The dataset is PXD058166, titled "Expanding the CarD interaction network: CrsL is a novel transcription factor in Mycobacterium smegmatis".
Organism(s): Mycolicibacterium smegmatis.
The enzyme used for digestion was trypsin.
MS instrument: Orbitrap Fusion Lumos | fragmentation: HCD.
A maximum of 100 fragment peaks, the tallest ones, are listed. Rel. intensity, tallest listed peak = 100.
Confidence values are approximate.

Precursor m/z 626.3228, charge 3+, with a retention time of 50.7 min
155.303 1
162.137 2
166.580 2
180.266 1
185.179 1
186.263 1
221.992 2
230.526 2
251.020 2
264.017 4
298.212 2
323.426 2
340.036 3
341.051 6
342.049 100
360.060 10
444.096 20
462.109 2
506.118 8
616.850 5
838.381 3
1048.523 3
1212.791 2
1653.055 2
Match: TGAVLTGQTPLDAQYWR
Certainty: low, 60%
Assigned peaks: y6 = 838.381; y8 = 1048.523